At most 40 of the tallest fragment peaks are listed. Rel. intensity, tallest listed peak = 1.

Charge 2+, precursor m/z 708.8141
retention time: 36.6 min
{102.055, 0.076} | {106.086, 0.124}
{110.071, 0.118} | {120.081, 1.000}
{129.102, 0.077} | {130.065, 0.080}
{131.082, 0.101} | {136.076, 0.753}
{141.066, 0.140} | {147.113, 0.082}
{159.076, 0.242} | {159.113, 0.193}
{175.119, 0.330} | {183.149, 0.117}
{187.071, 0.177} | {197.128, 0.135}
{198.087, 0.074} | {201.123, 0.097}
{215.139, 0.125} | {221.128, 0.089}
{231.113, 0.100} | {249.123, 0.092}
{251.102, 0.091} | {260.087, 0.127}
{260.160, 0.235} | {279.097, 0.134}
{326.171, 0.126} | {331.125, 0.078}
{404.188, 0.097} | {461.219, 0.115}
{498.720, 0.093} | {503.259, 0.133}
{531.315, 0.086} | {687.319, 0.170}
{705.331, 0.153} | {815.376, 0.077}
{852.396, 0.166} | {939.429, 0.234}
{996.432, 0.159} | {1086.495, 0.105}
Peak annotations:
  120.081 immonium F
  131.082 a2
  141.066 b2-H2O
  159.076 b2
  175.119 y1
  198.087 b3-H2O
  260.087 internal-SGD
  331.125 b4
  404.188 y3
  461.219 y7-H2O(2+)
  503.259 y4
  687.319 y5-H2O
  705.331 y5
  852.396 y6
  939.429 y7
  1086.495 y8
Potential peptides:
1. ASGDFSFW(ox)VNDR 0.90
Molecular formula: C63H85N17O21
Theoretical neutral mass: 1415.6106 Da
Precursor error: +2.2 ppm
Explained intensity: 49%
Backbone bonds with an ion: 8 of 11
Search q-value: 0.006
Species: Drosophila melanogaster
Measured neutral mass: 1415.614 Da

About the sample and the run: The specimen is from Drosophila melanogaster. Conditions of this sample: material: larval hemolymph; genotype: fat body Mgat2-V5-TurboID (Golgi-targeted); treatment: wing disc ablation. Enzyme: trypsin. Acquisition: HCD on Q Exactive.